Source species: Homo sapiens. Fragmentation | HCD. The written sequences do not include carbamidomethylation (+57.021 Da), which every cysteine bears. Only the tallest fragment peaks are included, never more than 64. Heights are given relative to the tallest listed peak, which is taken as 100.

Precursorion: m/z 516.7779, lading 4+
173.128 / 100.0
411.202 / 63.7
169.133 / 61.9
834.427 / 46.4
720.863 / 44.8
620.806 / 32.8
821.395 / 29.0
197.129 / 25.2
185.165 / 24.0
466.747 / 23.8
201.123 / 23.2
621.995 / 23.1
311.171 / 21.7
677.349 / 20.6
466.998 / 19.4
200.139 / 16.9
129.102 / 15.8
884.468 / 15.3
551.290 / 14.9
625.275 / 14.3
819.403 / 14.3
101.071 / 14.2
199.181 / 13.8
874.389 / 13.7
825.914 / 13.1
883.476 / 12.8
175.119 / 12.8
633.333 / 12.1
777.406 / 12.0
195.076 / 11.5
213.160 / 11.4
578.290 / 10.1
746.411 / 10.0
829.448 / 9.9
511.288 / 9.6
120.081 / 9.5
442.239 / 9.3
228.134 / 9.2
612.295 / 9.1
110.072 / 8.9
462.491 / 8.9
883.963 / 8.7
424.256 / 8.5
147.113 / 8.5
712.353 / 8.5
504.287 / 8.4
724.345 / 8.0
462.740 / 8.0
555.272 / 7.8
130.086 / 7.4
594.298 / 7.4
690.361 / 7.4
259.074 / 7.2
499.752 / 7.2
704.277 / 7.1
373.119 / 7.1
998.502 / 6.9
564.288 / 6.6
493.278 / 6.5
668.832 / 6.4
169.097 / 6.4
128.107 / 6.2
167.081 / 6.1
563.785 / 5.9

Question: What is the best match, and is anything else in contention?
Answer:
1) TVPVNLSLNQDHLENSKR (99%)

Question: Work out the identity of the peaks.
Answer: 101.071 = immonium Q, 110.072 = immonium H, 169.133 = internal VP-CO, 173.128 = a2, 175.119 = y1, 197.129 = internal VP, 200.139 = internal NL-CO, 201.123 = b2, 228.134 = internal NL, 311.171 = internal PVN, 424.256 = internal PVNL, 442.239 = y7++, 466.747 = y16++++, 466.998 = y16++++ iso1, 493.278 = b5-H2O, 499.752 = y8++, 504.287 = y4, 511.288 = b5, 555.272 = y9-NH3++, 563.785 = y9++, 564.288 = y9++ iso1, 612.295 = y10-NH3++, 620.806 = y10++, 621.995 = y16+++, 633.333 = y5, 668.832 = y11-NH3++, 677.349 = y11++, 712.353 = y12-NH3++, 720.863 = y12++, 746.411 = y6, 777.406 = y13++, 825.914 = y14-NH3++, 834.427 = y14++, 883.476 = y7, 883.963 = y15++, 884.468 = y15++ iso1, 998.502 = y8